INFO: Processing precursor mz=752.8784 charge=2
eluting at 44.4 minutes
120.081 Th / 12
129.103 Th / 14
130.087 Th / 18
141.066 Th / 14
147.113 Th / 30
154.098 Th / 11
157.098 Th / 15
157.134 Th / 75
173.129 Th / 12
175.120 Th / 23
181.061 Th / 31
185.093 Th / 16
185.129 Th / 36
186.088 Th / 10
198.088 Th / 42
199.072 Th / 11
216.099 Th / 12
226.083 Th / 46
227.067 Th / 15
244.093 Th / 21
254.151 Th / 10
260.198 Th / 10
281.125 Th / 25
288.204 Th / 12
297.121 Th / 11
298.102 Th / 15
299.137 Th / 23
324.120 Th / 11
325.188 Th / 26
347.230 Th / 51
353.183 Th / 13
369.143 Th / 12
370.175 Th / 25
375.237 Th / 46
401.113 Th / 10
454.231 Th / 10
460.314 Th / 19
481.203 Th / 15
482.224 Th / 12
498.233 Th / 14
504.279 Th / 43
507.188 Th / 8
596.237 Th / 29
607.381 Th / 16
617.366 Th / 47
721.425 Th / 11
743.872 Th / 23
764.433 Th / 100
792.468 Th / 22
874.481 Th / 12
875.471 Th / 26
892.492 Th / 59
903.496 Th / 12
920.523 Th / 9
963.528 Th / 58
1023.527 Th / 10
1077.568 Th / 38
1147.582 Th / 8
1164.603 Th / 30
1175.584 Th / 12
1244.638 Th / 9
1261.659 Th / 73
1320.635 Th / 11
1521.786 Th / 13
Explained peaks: y1 +R 175.120, y2 +I 288.204, y3 +S 375.237, y4 +E 504.279, y5 +L 617.366, y6 +F 764.433, y7 +Q 892.492, y8 +A 963.528, y9 +N 1077.568, y10 +S 1164.603, y11 +P 1261.659, b2 +QD 244.093, y7-H2O 874.481, y7-NH3 875.471, y10-NH3 1147.582, y11-NH3 1244.638, b2-H2O 226.083, b2-NH3 227.067, b3-NH3 324.120, b6-NH3 596.237, a2 216.099, p-H2O^2+ 743.872, int(PS-CO) 157.098, int(PS) 185.093, int(NA) 186.088, int(PSN-H2O) 281.125, int(PSN) 299.137, int(PSNA) 370.175, int(PSNAQ) 498.233, F immonium 120.081
Top candidate: QDPSNAQFLESIR
Match probability: 0.99
Could also be: none found
Molecular formula: C64H101N19O23 | Calculated mass: 1503.7318 Da | Precursor error: +7.0 ppm | Backbone bonds with an ion: 11 of 12 | Source protein: NSFL1 cofactor p47 (NSFL1C, Q9UNZ2) | Position in protein: 202-214 | Species: Homo sapiens | Precursor neutral mass: 1503.742 Da | Order not shown by the fragments: Q1-D2

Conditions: The sample was prepared from Homo sapiens. Fragmentation = HCD.